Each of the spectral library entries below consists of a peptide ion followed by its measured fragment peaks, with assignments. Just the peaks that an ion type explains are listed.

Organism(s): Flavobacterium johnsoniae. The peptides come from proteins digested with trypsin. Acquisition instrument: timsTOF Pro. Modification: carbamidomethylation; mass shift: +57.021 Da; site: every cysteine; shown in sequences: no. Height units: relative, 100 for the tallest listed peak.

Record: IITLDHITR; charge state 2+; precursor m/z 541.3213
276.16	1	y2
310.21	3	b3-H2O
328.23	1	b3
377.71	1	y6^2
389.25	4	y3
419.24	2	y7-H2O^2
509.29	2	y4-NH3
526.31	23	y4
556.33	2	b5
624.31	2	y5-NH3
641.34	32	y5
693.40	2	b6
737.40	1	y6-NH3
754.42	31	y6
806.48	2	b7
837.46	3	y7-H2O
855.47	100	y7
950.55	4	y8-H2O
968.55	24	y8
1081.64	39	parent
Confidence: 0.99

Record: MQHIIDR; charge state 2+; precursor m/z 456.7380
223.15	2	internal HI-CO
251.15	4	internal HI
273.12	2	y2-NH3
290.14	4	y2
364.24	2	internal HII
379.16	9	b3-H2O
382.21	9	y6-H2O^2
386.21	3	y3-NH3
391.22	3	y6^2
397.17	15	b3
403.23	31	y3
448.22	4	parent-NH3^2
479.26	2	internal HIID
499.29	3	y4-NH3
510.25	5	b4
516.32	66	y4
635.36	2	y5-H2O
636.35	5	y5-NH3
653.37	100	y5
721.34	2	b6-NH3
764.40	8	y6-NH3
781.43	18	y6
912.48	20	parent
Confidence: 0.99

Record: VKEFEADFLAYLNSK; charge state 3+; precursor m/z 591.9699
330.18	4	y3-H2O
348.19	15	y3
396.22	3	y7-NH3^2
444.25	2	y4-NH3
461.27	14	y4
606.32	6	y5-H2O
624.34	33	y5
633.33	6	b5
695.37	100	y6
705.36	4	b12-NH3^2
802.37	4	b7-NH3
808.46	14	y7
819.39	42	b7
966.46	39	b8
1079.53	4	b9
1150.58	5	b10
Confidence: 0.99

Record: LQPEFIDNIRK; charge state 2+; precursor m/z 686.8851
374.17	4	internal PEF
416.30	1	y3
453.26	5	y7^2
487.25	2	internal PEFI
530.34	3	y4
621.34	2	y10-H2O^2
621.83	6	y10-NH3^2
645.37	6	y5
758.46	5	y6
905.51	12	y7
957.46	1	b8
1016.55	5	y8-H2O
1131.62	100	y9
1259.69	3	y10
1372.75	15	parent
Confidence: 0.99